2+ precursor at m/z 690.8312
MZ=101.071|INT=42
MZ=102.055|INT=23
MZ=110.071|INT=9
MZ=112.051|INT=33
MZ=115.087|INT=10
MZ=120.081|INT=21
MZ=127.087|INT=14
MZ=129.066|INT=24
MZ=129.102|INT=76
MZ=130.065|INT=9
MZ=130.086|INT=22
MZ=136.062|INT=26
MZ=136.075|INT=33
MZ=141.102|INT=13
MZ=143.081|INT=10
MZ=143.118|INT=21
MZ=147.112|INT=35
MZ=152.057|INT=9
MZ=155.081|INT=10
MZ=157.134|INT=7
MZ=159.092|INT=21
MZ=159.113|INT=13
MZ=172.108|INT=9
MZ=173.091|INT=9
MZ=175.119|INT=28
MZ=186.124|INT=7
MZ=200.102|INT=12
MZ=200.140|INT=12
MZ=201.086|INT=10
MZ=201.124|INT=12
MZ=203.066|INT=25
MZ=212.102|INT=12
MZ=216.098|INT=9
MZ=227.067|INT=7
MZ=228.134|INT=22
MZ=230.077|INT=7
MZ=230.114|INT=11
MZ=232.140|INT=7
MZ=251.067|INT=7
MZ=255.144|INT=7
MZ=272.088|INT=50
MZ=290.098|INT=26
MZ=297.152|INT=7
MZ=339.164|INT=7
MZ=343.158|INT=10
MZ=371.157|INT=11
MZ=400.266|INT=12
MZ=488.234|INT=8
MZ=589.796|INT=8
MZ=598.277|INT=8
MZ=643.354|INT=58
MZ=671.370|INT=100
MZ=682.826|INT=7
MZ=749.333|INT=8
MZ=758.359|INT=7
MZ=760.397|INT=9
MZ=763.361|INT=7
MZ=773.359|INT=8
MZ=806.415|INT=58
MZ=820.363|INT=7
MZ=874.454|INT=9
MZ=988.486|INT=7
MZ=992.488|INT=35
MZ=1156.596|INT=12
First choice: SDSVWYGADRPK
Match probability: 99%
Close rivals: nothing close
Formula: C61H89N17O20
Precursor error: +0.6 ppm
Bond coverage: 7 of 11
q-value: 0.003
Taxon: Chlorella vulgaris
Peak annotations: y1-H2O (129.102) | y1-NH3 (130.086) | imm(Y) (136.075) | y1 (147.112) | imm(W) (159.092) | b2 (203.066) | b3-H2O (272.088) | b3 (290.098) | b4-H2O (371.157) | y3 (400.266) | y8-NH3 2+ (488.234) | y10 2+ (589.796) | y6 (643.354) | y7 (806.415) | y8 (992.488)

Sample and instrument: The analysed material came from Chlorella vulgaris. Sample conditions: material: whole cells; treatment: spark discharge; extract: pellet; time: directly processed. Proteins were digested with trypsin. The measurements used Q Exactive as the mass spectrometer and HCD for fragmentation.